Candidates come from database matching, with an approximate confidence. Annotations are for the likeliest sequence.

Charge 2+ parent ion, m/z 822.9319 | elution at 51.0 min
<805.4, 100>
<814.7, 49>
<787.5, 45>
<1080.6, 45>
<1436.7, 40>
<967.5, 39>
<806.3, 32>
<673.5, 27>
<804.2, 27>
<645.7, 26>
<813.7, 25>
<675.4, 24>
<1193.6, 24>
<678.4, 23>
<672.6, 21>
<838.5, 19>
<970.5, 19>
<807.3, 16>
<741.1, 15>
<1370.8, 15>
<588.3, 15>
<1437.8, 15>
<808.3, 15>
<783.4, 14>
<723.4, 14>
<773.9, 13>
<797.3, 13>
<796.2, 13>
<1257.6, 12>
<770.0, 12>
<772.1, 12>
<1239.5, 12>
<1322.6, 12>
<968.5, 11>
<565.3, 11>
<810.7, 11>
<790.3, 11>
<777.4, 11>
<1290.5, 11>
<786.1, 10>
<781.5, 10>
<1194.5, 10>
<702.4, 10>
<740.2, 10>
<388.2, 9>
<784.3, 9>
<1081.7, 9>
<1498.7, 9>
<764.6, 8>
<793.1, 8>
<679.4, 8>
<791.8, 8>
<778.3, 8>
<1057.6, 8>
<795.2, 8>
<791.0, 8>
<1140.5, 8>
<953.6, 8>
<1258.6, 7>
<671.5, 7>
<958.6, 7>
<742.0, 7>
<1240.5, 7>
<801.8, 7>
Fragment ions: 388.2: y3, 565.3: b5, 588.3: y5, 675.4: y6, 678.4: b6, 679.4: b6 isotope, 787.5: y13^2, 790.3: b7-NH3, 838.5: y7, 953.6: b8-NH3, 967.5: y8, 968.5: y8 isotope, 970.5: b8, 1057.6: b9, 1080.6: y9, 1081.7: y9 isotope, 1140.5: b10-H2O, 1193.6: y10, 1194.5: y10 isotope, 1239.5: b11-H2O, 1257.6: b11, 1258.6: b11 isotope, 1322.6: y11, 1370.8: b12, 1436.7: y12, 1437.8: y12 isotope, 1498.7: b13
Sequences that fit: {"AHNELLEYSTVLQK": "confident"}
Mods: none; Matched intensity: 43%; Bond coverage: 12 of 13; Observed mass: 1643.849 Da

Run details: Digestion: trypsin. The experiment used CID for fragmentation. Fragment tolerance: 0.5 m/z.